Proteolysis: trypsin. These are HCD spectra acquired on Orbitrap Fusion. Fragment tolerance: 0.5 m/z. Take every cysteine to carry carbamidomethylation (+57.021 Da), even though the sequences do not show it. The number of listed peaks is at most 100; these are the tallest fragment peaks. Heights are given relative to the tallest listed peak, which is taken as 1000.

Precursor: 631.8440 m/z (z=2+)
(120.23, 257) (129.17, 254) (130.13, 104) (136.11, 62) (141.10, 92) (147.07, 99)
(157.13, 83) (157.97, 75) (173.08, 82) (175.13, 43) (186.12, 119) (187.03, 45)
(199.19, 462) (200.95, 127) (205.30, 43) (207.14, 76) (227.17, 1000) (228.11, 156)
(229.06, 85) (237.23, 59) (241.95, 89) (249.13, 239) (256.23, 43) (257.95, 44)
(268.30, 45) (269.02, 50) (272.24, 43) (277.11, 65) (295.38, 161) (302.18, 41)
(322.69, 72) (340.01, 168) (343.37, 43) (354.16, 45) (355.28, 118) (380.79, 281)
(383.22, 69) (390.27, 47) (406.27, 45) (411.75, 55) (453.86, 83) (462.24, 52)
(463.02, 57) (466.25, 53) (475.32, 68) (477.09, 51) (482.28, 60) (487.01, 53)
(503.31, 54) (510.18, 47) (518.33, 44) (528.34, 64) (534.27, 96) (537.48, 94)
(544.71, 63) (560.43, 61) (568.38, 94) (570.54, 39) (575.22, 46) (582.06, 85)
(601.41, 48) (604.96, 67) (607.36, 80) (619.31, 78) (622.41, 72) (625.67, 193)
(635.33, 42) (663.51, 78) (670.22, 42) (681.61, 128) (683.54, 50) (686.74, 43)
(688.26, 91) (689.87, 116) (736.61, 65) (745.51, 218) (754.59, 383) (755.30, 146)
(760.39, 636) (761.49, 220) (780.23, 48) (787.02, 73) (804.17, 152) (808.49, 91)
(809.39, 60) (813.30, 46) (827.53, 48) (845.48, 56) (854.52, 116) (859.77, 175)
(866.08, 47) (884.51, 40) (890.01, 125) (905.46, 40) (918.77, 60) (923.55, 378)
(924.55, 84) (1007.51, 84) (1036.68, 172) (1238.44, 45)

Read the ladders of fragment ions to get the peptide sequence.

Charge 2+ and m/z 631.8440 put the neutral mass of the precursor at 1261.673 Da.

y fragments, read from the C-terminus, starting with one water and one proton (19.018):
y1 147.07: +128.05 = K/Q
y3 406.27: +259.20 = a gap (could be C(+57.02) + V, or K/Q + M, in either order)
y4 534.27: +128.00 = K/Q
y6 760.39: +226.12 = a gap (could be E + P, or L/I + L/I, in either order)
y7 923.55: +163.16 = Y
y8 1036.68: +113.13 = L/I
Gap from the last y ion to MH+: 226.00 = a gap (could be E + P, or L/I + L/I, in either order)

The b ions, taken from the N-terminus, build up from a proton (1.007):
b2 227.17: +226.16 = a gap (could be E + P, or L/I + L/I, in either order)
b4 503.31: +276.14 = a gap (could be E + F, or E + M(+15.99), or L/I + Y, in either order)

Putting the steps together: [226.16]LY[226.12](K/Q)[259.20](K/Q). This is not a full sequence. L = Leu or Ile.

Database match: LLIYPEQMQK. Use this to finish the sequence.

226.16 Da is LL, whose residues add up to 226.168.
226.12 Da is PE, whose residues add up to 226.095.
259.20 Da is MQ, whose residues add up to 259.099.
Calculated mass 1261.674 Da; observed 1261.673 Da.

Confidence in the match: 99%
Fragment ions: 129.17 y1-H2O, 136.11 Imm-Y, 147.07 y1, 199.19 a2, 227.17 b2, 380.79 y6++, 406.27 y3, 475.32 a4, 503.31 b4, 534.27 y4, 760.39 y6, 761.49 y6 iso1, 905.46 y7-H2O, 923.55 y7, 924.55 y7 iso1, 1036.68 y8